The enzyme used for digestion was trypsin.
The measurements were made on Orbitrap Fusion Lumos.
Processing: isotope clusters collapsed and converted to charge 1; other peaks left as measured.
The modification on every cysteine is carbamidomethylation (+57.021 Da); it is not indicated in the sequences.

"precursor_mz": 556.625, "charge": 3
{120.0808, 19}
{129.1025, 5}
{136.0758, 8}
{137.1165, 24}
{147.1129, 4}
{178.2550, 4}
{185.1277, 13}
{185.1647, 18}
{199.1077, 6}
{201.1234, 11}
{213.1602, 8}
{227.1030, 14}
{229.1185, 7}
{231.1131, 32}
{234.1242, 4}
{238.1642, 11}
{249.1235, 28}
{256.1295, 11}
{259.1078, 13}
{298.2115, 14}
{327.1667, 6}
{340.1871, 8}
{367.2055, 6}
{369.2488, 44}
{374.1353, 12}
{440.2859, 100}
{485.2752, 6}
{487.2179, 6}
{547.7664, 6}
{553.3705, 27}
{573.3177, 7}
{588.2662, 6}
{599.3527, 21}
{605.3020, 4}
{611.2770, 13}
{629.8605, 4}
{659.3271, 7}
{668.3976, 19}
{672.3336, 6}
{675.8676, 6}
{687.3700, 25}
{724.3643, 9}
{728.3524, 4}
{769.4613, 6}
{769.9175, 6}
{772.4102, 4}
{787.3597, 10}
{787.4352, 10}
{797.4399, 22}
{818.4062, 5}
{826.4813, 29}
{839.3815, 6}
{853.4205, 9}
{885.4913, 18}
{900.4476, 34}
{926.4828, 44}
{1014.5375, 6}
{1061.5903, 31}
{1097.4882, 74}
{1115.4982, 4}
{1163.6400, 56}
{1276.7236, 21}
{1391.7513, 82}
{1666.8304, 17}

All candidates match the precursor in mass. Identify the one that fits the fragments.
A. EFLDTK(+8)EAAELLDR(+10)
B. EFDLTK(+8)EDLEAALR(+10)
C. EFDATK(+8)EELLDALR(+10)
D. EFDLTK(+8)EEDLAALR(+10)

Choose D, EFDLTK(+8)EEDLAALR(+10). The b and y ion matches total 6 for A, 10 for B, 6 for C and 13 for D.

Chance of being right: 0.99
Interpreted peaks: 185.1277 y1+, 298.2115 y2+, 369.2488 y3+, 440.2859 y4+, 553.3705 y5+, 668.3976 y6+, 797.4399 y7+, 926.4828 y8+, 1163.6400 y10+, 1276.7236 y11+, 1391.7513 y12+, 769.9175 y13++, 1115.4982 b9+, 573.3177 y10-H2O++, 629.8605 y11-H2O++, 687.3700 y12-H2O++, 259.1078 b2-H2O+, 374.1353 b3-H2O+, 487.2179 b4-H2O+, 588.2662 b5-H2O+, 853.4205 b7-H2O+, 1097.4882 b9-H2O+, 249.1235 a2+, 201.1234 int. DL-CO, 229.1185 int. DL, 238.1642 int. TK(+8), 367.2055 int. TK(+8)E, 120.0808 imm F